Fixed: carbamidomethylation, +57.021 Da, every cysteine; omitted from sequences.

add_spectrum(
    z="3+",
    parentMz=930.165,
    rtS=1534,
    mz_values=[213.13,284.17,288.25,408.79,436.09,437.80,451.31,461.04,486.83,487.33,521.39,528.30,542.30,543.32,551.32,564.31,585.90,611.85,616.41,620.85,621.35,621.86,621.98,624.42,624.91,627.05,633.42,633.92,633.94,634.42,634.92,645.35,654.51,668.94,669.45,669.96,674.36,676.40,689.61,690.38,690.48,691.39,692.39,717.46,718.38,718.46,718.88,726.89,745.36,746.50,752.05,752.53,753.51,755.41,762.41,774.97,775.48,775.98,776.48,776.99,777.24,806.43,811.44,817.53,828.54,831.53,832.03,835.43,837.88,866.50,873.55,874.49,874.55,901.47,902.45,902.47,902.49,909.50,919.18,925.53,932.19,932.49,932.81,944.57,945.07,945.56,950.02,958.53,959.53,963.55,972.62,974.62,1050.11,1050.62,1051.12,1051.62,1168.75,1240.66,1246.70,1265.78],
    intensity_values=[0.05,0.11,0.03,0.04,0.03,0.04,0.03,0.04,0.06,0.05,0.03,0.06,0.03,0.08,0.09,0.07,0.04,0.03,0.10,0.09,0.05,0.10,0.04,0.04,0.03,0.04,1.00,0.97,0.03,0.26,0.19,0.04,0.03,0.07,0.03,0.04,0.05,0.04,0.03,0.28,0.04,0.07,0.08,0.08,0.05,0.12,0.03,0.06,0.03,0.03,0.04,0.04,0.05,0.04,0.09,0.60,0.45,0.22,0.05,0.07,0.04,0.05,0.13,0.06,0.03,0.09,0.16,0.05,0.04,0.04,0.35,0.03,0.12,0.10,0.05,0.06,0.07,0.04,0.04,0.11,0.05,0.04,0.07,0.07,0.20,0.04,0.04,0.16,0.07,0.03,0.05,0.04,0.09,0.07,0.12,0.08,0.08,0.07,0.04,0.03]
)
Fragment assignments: 288.25 -> y2 | 543.32 -> b5 | 616.41 -> y5 | 620.85 -> b11++ | 633.42 -> y12++ | 668.94 -> y13++ | 690.38 -> b6 | 717.46 -> y6 | 762.41 -> b14++ | 774.97 -> y15++ | 831.53 -> y16++ | 873.55 -> y8 | 874.49 -> y8 M+1 | 901.47 -> b8 | 902.45 -> b8 M+1 | 944.57 -> y18++ | 958.53 -> b18++ | 972.62 -> y9 | 1050.11 -> y20++ | 1168.75 -> y11 | 1240.66 -> b11 | 1265.78 -> y12
Suggested sequence: SIVENFPNPELPDAPPVVGVTTNLLR (0.99)
Calculated mass: 2787.4807 Da; Explained intensity: 37%; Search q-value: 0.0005; Protein: NADPH--cytochrome P450 reductase (NCP1, P16603); Cleavage: one end was not made by the enzyme

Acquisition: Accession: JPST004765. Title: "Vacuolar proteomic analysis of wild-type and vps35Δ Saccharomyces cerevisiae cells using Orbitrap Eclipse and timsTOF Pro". Species: Saccharomyces cerevisiae. Protease for the digest: trypsin. The fragment scans are low resolution (about ±0.5 m/z).